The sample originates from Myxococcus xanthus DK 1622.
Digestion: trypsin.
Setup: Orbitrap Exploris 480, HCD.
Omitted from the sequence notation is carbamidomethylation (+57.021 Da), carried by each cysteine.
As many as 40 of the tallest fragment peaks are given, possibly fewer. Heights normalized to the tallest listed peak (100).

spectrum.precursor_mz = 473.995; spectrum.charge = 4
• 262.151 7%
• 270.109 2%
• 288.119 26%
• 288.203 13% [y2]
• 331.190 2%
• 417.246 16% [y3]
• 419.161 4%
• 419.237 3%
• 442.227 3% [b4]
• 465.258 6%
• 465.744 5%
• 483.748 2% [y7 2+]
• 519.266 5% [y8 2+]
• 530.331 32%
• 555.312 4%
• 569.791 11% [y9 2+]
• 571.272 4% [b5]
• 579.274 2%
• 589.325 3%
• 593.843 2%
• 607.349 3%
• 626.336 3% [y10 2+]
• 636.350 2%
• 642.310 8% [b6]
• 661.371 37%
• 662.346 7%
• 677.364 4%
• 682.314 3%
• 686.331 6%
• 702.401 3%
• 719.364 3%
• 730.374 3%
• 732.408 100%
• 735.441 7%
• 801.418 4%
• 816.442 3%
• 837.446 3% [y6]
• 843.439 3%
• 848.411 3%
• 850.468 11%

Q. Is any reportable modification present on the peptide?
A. Modifications to report: none.

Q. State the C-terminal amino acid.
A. R, that is, arginine.

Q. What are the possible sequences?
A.
1) KPDTEALTAEYEKELR: 0.99

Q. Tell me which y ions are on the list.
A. y2, y3, y6, y7, y8, y9 and y10.

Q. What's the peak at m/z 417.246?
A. m/z 417.246 = y3; the last 3 residues (ELR), charge 1+.

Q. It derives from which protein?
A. TPR domain protein (MXAN_1948, Q1DAY7), residues 621 to 636.